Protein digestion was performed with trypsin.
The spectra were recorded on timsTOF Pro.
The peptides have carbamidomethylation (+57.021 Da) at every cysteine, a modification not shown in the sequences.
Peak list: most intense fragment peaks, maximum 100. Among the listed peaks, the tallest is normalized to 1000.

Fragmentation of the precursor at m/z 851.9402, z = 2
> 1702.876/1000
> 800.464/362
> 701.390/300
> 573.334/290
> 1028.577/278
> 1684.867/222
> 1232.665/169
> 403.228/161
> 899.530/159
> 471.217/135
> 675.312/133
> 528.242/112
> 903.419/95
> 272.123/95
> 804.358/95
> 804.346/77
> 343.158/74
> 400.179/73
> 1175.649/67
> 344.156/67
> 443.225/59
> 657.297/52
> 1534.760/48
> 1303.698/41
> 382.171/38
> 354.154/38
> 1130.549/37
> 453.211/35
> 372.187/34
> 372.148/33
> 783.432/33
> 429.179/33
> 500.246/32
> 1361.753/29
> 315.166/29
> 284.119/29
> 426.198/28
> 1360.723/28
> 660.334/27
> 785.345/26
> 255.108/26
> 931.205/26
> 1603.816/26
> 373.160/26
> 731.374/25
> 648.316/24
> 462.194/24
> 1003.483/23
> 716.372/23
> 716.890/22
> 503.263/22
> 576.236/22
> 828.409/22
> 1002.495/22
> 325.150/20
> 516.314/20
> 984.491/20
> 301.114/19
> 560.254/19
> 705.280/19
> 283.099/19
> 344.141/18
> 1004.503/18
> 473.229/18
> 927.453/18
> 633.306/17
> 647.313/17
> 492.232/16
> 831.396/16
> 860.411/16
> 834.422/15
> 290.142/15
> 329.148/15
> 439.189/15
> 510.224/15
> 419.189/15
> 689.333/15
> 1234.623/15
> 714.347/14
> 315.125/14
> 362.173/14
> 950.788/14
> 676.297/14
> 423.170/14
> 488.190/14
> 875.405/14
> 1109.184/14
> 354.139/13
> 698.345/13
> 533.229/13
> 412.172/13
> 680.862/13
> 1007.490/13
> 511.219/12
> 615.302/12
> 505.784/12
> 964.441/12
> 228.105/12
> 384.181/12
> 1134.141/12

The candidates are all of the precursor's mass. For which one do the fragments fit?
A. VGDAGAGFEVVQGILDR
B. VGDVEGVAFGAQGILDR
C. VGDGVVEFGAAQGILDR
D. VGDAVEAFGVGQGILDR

VGDAGAGFEVVQGILDR, labeled A. Number of matched b and y ions: 25 for A, 10 for B, 12 for C and 13 for D.

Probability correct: 99%
Peak labels: 272.123 (b3); 290.142 (y2); 301.114 (internal GDAG); 315.166 (a4); 325.150 (b4-H2O); 343.158 (b4); 372.187 (a5); 382.171 (b5-H2O); 400.179 (b5); 403.228 (y3); 443.225 (a6); 453.211 (b6-H2O); 471.217 (b6); 500.246 (a7); 505.784 (y9-H2O²⁺); 510.224 (b7-H2O); 516.314 (y4); 528.242 (b7); 573.334 (y5); 647.313 (a8); 657.297 (b8-H2O); 675.312 (b8); 680.862 (y13²⁺); 701.390 (y6); 716.372 (y14²⁺); 783.432 (y7-NH3); 800.464 (y7); 804.358 (b9); 899.530 (y8); 903.419 (b10); 984.491 (b11-H2O); 1002.495 (b11); 1028.577 (y9); 1130.549 (b12); 1175.649 (y10); 1232.665 (y11); 1303.698 (y12); 1360.723 (y13); 1603.816 (y16); 1702.876 (p)